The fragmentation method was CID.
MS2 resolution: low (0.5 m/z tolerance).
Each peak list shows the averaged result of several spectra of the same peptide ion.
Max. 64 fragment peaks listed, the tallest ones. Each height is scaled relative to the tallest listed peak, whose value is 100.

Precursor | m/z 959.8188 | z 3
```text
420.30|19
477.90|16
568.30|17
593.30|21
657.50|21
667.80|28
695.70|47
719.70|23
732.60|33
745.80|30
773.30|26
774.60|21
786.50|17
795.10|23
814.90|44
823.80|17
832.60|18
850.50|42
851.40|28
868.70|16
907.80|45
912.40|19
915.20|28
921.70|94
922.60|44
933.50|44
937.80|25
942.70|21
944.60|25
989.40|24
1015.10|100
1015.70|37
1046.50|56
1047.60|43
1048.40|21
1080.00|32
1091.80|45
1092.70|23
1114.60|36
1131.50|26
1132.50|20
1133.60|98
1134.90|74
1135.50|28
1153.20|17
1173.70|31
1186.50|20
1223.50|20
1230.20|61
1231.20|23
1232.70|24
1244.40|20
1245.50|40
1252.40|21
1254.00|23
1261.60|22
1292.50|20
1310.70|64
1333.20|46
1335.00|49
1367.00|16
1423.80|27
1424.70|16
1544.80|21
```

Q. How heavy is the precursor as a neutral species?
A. 2876.435 Da, calculated as (m/z − 1.00728) × 3.

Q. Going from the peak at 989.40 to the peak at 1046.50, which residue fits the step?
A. The step is 57.10; glycine (G) has residue mass 57.02 and matches it.

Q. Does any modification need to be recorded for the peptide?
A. The answer is no.

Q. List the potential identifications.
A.
1) DGWFSKEPALLSGGVTVSGGHVYIGSEK | 0.99

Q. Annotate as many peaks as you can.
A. 420.30 = y4, 593.30 = b5, 745.80 = y15++, 773.30 = b15++, 823.80 = b16++, 850.50 = b7, 851.40 = b7 isotope, 921.70 = y27+++ or y19-H2O++, 989.40 = y9, 1046.50 = y10, 1047.60 = y10 isotope, 1091.80 = b22++, 1131.50 = b10, 1132.50 = b10 isotope, 1133.60 = y11, 1186.50 = y24++, 1232.70 = y12, 1544.80 = b15

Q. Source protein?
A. Outer membrane protein assembly factor BamB (bamB, P77774), residues 101 to 128.